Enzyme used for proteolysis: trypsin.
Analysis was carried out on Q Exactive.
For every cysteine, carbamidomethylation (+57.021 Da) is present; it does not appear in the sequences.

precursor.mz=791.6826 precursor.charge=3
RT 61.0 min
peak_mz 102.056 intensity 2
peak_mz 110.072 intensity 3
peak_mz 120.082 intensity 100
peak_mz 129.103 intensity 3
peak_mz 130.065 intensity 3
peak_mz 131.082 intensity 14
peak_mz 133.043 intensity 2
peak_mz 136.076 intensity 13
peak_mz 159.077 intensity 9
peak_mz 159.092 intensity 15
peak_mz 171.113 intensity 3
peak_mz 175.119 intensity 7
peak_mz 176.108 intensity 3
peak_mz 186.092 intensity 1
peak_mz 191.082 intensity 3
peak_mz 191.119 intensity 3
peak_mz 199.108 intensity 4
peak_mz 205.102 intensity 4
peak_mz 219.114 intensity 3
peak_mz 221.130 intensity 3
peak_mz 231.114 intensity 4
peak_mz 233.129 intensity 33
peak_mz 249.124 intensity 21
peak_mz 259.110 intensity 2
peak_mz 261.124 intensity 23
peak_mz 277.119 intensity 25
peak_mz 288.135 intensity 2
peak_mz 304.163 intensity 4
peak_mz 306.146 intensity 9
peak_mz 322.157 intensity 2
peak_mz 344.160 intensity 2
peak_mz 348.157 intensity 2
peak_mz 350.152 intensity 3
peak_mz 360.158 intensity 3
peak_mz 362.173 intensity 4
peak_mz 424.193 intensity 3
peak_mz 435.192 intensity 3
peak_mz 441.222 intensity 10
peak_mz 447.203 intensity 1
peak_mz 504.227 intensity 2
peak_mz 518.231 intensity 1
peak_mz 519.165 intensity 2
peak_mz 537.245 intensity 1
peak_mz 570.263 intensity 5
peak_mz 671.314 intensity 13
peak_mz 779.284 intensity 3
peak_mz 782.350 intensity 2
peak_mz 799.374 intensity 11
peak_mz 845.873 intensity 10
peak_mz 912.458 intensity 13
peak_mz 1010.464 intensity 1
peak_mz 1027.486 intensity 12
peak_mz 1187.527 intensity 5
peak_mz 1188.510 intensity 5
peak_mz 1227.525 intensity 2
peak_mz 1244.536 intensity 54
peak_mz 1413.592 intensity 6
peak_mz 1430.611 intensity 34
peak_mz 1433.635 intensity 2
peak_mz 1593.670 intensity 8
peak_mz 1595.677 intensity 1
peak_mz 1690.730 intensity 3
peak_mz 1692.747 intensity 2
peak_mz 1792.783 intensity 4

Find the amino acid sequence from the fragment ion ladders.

The precursor sits at m/z 791.6826 with charge 3+, so the neutral mass is 2372.026 Da.

y series read C-terminus first; origin at water plus a proton (19.018):
y1 175.119: +156.101 = R
y2 304.163: +129.044 = E
y3 441.222: +137.059 = H
y4 570.263: +129.041 = E
y5 671.314: +101.051 = T
y6 799.374: +128.060 = Q
y7 912.458: +113.084 = L/I
y8 1027.486: +115.028 = D
y9 1187.527: +160.041 = C(+57.02)
y10 1244.536: +57.009 = G
y11 1430.611: +186.075 = W
y12 1593.670: +163.059 = Y
y13 1690.730: +97.060 = P
Last y -> MH+ (whole peptide): 682.30 = a stretch of undetermined residues

Stepping through the b ions from the N-terminus, beginning from a proton (1.007):
b2 159.077: +158.070 = a gap (could be A + S, or G + T, in either order)
b3 306.146: +147.069 = F
b4 435.192: +129.046 = E

b 435.192 plus y 1690.730 differs from the neutral mass plus two protons by 248.12 = a gap (could be F + T, in either order)

So far the sequence reads (158.070 Da)FE(248.12 Da)PYWGCDLQTEHER, with masses in place of the unread parts. Each L may be isoleucine.

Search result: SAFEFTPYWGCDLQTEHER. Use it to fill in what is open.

Gap 158.070 -> SA (158.069)
Gap 248.12 -> FT (248.116)
Total: 2372.017 Da calculated, 2372.026 Da from the precursor.

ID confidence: 99%
Identified fragments: 102.056 -> imm(E); 110.072 -> imm(H); 120.082 -> imm(F); 131.082 -> a2+; 133.043 -> imm(C(cam)); 136.076 -> imm(Y); 159.077 -> b2+; 159.092 -> imm(W); 171.113 -> int. TP-CO; 175.119 -> y1+; 191.119 -> int. AF-CO; 199.108 -> int. TP; 219.114 -> int. AF; 221.130 -> int. FT-CO; 231.114 -> int. FT-H2O; 233.129 -> int. PY-CO; 249.124 -> int. FT; 261.124 -> int. PY; 277.119 -> y4-NH3++; 288.135 -> b3-H2O+; 304.163 -> y2+; 306.146 -> b3+; 322.157 -> int. YW-CO; 344.160 -> int. TPY-H2O; 348.157 -> int. AFE; 350.152 -> int. YW; 362.173 -> int. TPY; 424.193 -> y3-NH3+; 435.192 -> b4+; 441.222 -> y3+; 447.203 -> int. PYW; 504.227 -> int. PYWG; 519.165 -> int. WGCD; 570.263 -> y4+; 671.314 -> y5+; 779.284 -> int. PYWGCD; 782.350 -> y6-NH3+; 799.374 -> y6+; 845.873 -> y13++; 912.458 -> y7+; 1010.464 -> y8-NH3+; 1027.486 -> y8+; 1187.527 -> y9+; 1227.525 -> y10-NH3+; 1244.536 -> y10+; 1413.592 -> y11-NH3+; 1430.611 -> y11+; 1593.670 -> y12+; 1690.730 -> y13+